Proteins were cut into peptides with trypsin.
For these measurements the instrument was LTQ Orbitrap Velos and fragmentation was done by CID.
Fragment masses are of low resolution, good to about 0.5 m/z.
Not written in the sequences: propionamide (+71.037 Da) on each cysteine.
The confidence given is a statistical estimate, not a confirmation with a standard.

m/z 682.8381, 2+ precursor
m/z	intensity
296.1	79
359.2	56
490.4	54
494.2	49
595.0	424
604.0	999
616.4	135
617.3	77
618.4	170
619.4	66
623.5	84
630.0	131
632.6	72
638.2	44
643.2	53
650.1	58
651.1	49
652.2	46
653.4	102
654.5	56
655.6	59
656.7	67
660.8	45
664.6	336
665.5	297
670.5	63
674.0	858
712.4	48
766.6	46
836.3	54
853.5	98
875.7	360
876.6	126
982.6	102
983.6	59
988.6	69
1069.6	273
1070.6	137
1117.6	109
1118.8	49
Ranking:
1. TGHSESIYIETK (prob. 99%)
Modified residues: none | Elemental formula: C59H93N15O22 | Precursor mass error: -0.2 ppm | Cleavages seen: 10 of 11 | Measured neutral mass: 1363.662 Da | Stretches of unproven order: T11-K12
Ions assigned:
mz,ion
490.4,y4
653.4,y5
766.6,y6
853.5,y7
982.6,y8
1069.6,y9
604.0,y10++
632.6,y11++
296.1,b3
712.4,b7
988.6,b9
1117.6,b10
359.2,y3-H2O
595.0,y10-H2O++
623.5,y11-H2O++
494.2,b5-H2O
674.0,p-H2O++
654.5,y5 isotope
983.6,y8 isotope
1070.6,y9 isotope
1118.8,b10 isotope